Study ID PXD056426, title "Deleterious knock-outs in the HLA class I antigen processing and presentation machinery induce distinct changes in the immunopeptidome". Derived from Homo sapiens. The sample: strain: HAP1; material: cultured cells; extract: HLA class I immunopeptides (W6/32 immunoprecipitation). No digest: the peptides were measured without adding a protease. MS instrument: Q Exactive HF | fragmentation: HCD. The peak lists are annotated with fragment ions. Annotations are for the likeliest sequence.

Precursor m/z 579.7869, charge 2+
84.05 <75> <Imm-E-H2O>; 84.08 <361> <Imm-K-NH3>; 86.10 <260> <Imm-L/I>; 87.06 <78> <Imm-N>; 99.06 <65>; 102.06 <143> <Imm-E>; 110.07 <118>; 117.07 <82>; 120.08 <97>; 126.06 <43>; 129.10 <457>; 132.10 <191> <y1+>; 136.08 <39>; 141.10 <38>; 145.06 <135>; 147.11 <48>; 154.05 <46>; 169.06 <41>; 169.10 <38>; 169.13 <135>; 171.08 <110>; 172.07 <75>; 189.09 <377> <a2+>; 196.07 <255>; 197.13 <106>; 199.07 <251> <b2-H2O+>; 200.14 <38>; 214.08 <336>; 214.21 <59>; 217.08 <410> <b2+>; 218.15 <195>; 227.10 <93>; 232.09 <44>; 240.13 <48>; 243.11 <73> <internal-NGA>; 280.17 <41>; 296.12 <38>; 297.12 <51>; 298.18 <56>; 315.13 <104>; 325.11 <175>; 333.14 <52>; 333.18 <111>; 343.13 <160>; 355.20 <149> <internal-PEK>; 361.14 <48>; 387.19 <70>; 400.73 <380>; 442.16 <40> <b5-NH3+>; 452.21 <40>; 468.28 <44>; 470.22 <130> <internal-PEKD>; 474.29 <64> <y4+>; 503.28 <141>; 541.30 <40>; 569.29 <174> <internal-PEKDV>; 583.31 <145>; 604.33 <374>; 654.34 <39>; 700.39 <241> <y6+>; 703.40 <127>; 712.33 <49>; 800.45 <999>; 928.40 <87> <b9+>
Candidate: SENGAPEKDVL (prob. 99%)
Elemental formula: C48H79N13O20
Theoretical neutral mass: 1157.5564 Da
Precursor mass error: +2.4 ppm
Explained intensity: 34%
Bonds covered: 5 of 10
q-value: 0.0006
Protein: Hyaluronan and proteoglycan link protein 3 (HAPLN3, Q96S86)
Protein's organism: Homo sapiens
Precursor neutral mass: 1157.559 Da